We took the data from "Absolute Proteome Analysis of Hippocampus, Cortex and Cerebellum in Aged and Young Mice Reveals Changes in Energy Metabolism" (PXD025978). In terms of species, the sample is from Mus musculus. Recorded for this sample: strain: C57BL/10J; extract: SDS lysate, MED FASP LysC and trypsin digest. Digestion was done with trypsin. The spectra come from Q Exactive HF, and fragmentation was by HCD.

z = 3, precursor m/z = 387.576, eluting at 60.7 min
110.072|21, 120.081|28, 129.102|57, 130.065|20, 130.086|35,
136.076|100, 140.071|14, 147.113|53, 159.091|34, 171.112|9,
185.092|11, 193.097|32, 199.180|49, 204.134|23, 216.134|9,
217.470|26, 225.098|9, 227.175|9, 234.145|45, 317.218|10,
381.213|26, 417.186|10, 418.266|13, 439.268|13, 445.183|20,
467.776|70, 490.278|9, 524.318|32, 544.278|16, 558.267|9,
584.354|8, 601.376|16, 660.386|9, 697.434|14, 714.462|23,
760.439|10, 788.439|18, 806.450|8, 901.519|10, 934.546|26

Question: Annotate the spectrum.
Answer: 147.113 [y_1 +K] | 601.376 [y_5] | 714.462 [y_6 +I] | 439.268 [y_7++ +Y] | 934.546 [y_8 +G] | 467.776 [y_8++] | 524.318 [y_9++ +L] | 227.175 [b_2 +IL] | 129.102 [y_1-H2O] | 130.086 [y_1-NH3] | 584.354 [y_5-NH3] | 697.434 [y_6-NH3] | 199.180 [a_2] | 171.112 [int LG] | 490.278 [int GYIR] | 136.076 [imm. Y]

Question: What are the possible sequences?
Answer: ILGYIRLGQK
Match probability: 99%

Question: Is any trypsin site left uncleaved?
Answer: 1, located after R6.

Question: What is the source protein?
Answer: Aldehyde dehydrogenase X, mitochondrial (Aldh1b1, Q9CZS1), residues 372 to 381.

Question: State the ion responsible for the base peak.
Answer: That's imm. Y at m/z 136.076, in other words the immonium ion of tyrosine.